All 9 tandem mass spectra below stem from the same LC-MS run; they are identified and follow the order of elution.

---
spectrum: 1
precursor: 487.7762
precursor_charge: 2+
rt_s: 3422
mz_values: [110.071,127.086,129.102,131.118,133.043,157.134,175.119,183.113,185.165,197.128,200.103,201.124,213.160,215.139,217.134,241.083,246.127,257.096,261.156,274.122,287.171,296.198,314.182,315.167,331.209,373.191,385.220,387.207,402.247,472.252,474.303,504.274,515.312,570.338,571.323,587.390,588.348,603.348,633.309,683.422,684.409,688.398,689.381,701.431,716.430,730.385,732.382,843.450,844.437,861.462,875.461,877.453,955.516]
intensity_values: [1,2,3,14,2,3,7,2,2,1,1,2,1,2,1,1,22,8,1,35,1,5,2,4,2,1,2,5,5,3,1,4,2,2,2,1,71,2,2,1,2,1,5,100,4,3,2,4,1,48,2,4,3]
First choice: IC(+57.02)IVSAGVR 99%
Chemical formula: C41H75N13O12S | Matched intensity: 79% | Bonds covered: 6 of 8 | Order taken from the database: V4-S5, G7-V8
Ions assigned: {"175.119": "y1", "331.209": "y3", "402.247": "y4", "588.348": "y6", "701.431": "y7", "861.462": "y8", "274.122": "b2", "387.207": "b3", "314.182": "y3-17", "385.220": "y4-17", "472.252": "y5-17", "570.338": "y6-18", "571.323": "y6-17", "683.422": "y7-18", "684.409": "y7-17", "843.450": "y8-18", "844.437": "y8-17", "246.127": "a2", "185.165": "IV-28 internal", "213.160": "IV internal", "315.167": "VSAG internal", "373.191": "C(+57.02)IV internal", "133.043": "imm(C(cam))"}

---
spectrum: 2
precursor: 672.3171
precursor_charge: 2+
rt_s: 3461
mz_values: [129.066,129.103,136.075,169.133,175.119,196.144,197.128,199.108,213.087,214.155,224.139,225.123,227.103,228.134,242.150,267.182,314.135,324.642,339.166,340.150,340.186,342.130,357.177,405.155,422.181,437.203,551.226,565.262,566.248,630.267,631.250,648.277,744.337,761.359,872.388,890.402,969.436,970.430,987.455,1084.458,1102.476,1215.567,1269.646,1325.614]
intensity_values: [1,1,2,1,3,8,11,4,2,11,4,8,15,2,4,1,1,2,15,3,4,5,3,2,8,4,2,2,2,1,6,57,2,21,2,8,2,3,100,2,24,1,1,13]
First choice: QLDPELPESC(+57.02)R 99%
Chemical formula: C55H90N16O21S | Matched intensity: 88% | Bonds covered: 9 of 10 | From protein: NADH dehydrogenase [ubiquinone] 1 alpha subcomplex subunit 10, mitochondrial (g.27395, A0A1B6FVR3) | Order taken from the database: S9-C10
Ions assigned: {"175.119": "y1", "422.181": "y3", "551.226": "y4", "648.277": "y5", "324.642": "y5(2+)", "761.359": "y6", "890.402": "y7", "987.455": "y8", "1102.476": "y9", "1215.567": "y10", "242.150": "b2", "357.177": "b3", "405.155": "y3-17", "630.267": "y5-18", "631.250": "y5-17", "744.337": "y6-17", "872.388": "y7-18", "969.436": "y8-18", "970.430": "y8-17", "224.139": "b2-18", "225.123": "b2-17", "339.166": "b3-18", "340.150": "b3-17", "437.203": "b4-17", "565.262": "b5-18", "566.248": "b5-17", "214.155": "a2", "199.108": "PE-28 internal", "213.087": "DP internal", "227.103": "PE internal", "314.135": "PES internal", "340.186": "PEL internal", "342.130": "DPE internal"}

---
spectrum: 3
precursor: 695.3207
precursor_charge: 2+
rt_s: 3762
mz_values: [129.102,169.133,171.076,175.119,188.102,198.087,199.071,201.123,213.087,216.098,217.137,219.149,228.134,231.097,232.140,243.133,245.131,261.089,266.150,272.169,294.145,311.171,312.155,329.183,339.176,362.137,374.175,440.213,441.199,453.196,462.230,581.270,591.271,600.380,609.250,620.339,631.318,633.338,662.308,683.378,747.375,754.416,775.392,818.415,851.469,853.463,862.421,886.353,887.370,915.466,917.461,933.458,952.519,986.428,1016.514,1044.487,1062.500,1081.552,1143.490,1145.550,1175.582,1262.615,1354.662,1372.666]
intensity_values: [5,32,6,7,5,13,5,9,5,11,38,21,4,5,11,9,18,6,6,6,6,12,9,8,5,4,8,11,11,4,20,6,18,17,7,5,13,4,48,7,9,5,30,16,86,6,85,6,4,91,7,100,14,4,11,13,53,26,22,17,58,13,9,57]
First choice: FVGTVNYSDEMK 90%
Chemical formula: C61H92N14O21S | Matched intensity: 5% | Bonds covered: 3 of 11 | Order taken from the database: F1-V2, G3-V5, N6-Y7, S8-K12
Ions assigned: {"609.250": "y5", "886.353": "y7", "1143.490": "y10", "129.102": "y1-18", "219.149": "a2"}
Likely also present: QSLEASLAETEGR [z=2] - y1 175.119, b2 216.098, y2 232.140, b3 329.183, y4 462.230, y5 591.271, y6 662.308, y7 775.392, y8 862.421, y9 933.458, y10 1062.500, y12 1262.615

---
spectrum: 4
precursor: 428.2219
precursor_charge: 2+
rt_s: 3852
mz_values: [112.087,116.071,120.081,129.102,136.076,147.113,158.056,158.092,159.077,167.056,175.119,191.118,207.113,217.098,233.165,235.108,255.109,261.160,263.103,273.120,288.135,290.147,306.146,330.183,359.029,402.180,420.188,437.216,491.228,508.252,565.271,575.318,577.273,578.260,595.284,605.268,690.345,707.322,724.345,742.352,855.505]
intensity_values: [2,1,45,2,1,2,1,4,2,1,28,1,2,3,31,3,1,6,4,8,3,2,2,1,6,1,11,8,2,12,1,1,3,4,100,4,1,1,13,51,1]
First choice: IFSAFDR 99%
Chemical formula: C40H58N10O11 | Matched intensity: 93% | Bonds covered: 6 of 6 | Order taken from the database: none
Ions assigned: {"175.119": "y1", "290.147": "y2", "437.216": "y3", "508.252": "y4", "595.284": "y5", "742.352": "y6", "261.160": "b2", "158.092": "y1-17", "273.120": "y2-17", "420.188": "y3-17", "491.228": "y4-17", "577.273": "y5-18", "578.260": "y5-17", "724.345": "y6-18", "330.183": "b3-18", "233.165": "a2", "159.077": "SA internal", "207.113": "FS-28 internal", "217.098": "FS-18 internal", "235.108": "FS internal", "263.103": "FD internal", "288.135": "FSA-18 internal", "306.146": "FSA internal", "112.087": "imm(R-17)", "120.081": "imm(F)"}

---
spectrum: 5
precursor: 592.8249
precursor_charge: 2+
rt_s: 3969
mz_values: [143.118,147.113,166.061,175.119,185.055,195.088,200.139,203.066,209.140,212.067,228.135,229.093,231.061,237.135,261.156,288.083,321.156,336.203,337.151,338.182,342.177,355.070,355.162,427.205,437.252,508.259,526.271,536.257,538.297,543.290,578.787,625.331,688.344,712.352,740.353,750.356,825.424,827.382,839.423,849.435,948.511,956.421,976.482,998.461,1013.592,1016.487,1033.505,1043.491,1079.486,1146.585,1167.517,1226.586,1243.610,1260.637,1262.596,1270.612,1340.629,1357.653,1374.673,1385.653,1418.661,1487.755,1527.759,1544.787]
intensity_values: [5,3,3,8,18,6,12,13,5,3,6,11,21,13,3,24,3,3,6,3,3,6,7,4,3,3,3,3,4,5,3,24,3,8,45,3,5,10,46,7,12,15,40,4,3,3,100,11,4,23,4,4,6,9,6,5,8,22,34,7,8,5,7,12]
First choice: VHVFDLNVNK 90%
Chemical formula: C54H85N15O15 | Matched intensity: 7% | Bonds covered: 6 of 9 | From protein: Uncharacterized protein (g.24733, A0A1B6GIP3) | Order taken from the database: F4-N7
Ions assigned: {"147.113": "y1", "261.156": "y2", "948.511": "y8", "543.290": "y9(2+)", "237.135": "b2", "336.203": "b3", "825.424": "b7", "209.140": "a2"}
Likely also present: NLEDWVHDR [z=2] - y1 175.119, b2 228.135, y3 427.205, y4 526.271, y5 712.352, y6 827.382, y7 956.421

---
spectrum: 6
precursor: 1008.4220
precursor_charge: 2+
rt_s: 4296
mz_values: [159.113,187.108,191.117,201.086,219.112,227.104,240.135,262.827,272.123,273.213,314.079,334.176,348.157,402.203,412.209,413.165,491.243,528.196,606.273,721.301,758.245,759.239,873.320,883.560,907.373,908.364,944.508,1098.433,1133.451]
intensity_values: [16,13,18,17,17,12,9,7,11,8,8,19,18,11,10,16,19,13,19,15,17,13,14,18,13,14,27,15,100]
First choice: SVFAEAYDPEADDDDTQK 90%
Chemical formula: C85H122N20O37 | Matched intensity: 66% | Bonds covered: 7 of 17 | From protein: cAMP-dependent protein kinase type II regulatory subunit (g.43130, A0A1B6ENV6) | Order taken from the database: S1-V2, A4-D8, P9-E10, A11-D12, D15-K18
Ions assigned: {"491.243": "y4", "606.273": "y5", "721.301": "y6", "907.373": "y8", "1133.451": "y10", "187.108": "b2", "334.176": "b3", "159.113": "a2", "191.117": "FA-28 internal", "201.086": "AE internal", "219.112": "FA internal", "227.104": "PE internal", "272.123": "AEA internal", "348.157": "FAE internal", "413.165": "DPEA internal", "528.196": "PEADD internal"}

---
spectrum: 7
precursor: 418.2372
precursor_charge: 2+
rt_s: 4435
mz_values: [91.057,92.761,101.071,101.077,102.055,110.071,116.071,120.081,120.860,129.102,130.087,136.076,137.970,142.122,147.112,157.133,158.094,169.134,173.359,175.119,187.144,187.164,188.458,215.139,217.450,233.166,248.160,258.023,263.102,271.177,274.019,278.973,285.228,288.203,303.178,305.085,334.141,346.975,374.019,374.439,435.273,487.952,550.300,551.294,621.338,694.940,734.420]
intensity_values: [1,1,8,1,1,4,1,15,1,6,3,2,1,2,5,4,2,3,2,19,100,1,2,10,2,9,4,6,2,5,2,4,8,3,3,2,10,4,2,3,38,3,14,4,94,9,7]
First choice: TLADFIR 99%
Chemical formula: C38H62N10O11 | Matched intensity: 74% | Bonds covered: 6 of 6 | Order taken from the database: none
Ions assigned: {"175.119": "y1", "288.203": "y2", "435.273": "y3", "550.300": "y4", "621.338": "y5", "734.420": "y6", "215.139": "b2", "158.094": "y1-17", "271.177": "y2-17", "187.144": "a2", "263.102": "DF internal", "334.141": "ADF internal", "120.081": "imm(F)"}

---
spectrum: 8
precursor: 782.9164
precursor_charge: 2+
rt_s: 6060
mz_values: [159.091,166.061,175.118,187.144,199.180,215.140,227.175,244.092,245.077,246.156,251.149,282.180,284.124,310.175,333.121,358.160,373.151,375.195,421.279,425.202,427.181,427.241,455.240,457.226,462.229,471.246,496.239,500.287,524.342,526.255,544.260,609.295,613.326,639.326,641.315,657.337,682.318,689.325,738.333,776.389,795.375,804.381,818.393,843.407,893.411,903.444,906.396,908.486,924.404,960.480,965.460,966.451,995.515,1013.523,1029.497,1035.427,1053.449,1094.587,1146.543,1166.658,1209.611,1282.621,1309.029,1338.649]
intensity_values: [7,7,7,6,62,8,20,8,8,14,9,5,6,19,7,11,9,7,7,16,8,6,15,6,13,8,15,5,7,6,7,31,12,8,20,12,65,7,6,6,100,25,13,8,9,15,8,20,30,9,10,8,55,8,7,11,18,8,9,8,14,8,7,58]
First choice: IIEDVSLIWADYK 99%
Chemical formula: C74H113N15O22 | Matched intensity: 42% | Bonds covered: 9 of 12 | From protein: UTP--glucose-1-phosphate uridylyltransferase (g.18388, A0A1B6F8J5) | Order taken from the database: Y12-K13
Ions assigned: {"310.175": "y2", "425.202": "y3", "496.239": "y4", "682.318": "y5", "908.486": "y7", "995.515": "y8", "1094.587": "y9", "1209.611": "y10", "1338.649": "y11", "227.175": "b2", "471.246": "b4", "199.180": "a2", "245.077": "ED internal", "358.160": "IED internal", "373.151": "WAD internal", "457.226": "IEDV internal", "500.287": "SLIW internal", "159.091": "imm(W)"}
Likely also present: AFVHWYVGEGM(+15.99)EEGEFSEAR [z=3] - y1 175.118, y2 246.156, y3 375.195, b4 455.240, y4 462.229, y5 609.295, b5 641.315, b6 804.381, b7 903.444, y8 924.404, y9 1053.449

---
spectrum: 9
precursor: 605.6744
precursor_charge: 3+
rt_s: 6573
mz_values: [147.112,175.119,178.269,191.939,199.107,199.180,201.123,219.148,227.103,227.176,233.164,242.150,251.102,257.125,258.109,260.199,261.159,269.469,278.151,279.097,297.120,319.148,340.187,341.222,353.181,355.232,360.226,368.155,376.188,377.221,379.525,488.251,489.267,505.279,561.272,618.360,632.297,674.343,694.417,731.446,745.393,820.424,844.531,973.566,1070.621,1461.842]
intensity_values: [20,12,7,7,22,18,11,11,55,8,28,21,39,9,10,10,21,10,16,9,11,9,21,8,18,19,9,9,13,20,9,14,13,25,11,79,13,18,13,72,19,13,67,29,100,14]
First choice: IFVEQGAPEIILQVMK 99%
Chemical formula: C84H139N19O23S | Matched intensity: 73% | Bonds covered: 13 of 15 | From protein: Armadillo repeat-containing protein 6 (g.28101, A0A1B6GV47) | Order taken from the database: I1-F2, Q5-G6
Ions assigned: {"147.112": "y1", "278.151": "y2", "377.221": "y3", "505.279": "y4", "618.360": "y5", "731.446": "y6", "844.531": "y7", "973.566": "y8", "1070.621": "y9", "261.159": "b2", "360.226": "b3", "489.267": "b4", "674.343": "b6", "745.393": "b7", "488.251": "y4-17", "233.164": "a2", "199.107": "PE-28 internal", "199.180": "II-28 internal", "227.103": "PE internal", "227.176": "II internal", "242.150": "LQ internal", "258.109": "EQ internal", "340.187": "PEI internal", "355.232": "ILQ internal"}

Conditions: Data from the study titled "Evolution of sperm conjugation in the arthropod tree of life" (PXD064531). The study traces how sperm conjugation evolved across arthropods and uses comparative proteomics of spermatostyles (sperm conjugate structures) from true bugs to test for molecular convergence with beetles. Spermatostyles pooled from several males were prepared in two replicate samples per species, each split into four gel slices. Sample details: organism: Cuerna striata; material: spermatostyles (pooled from several males); extract: SDS-PAGE gel slice, in-gel tryptic digest; fraction: gel slice 3. The peptides result from digestion with trypsin. What were the spectra measured on? Orbitrap Fusion Lumos.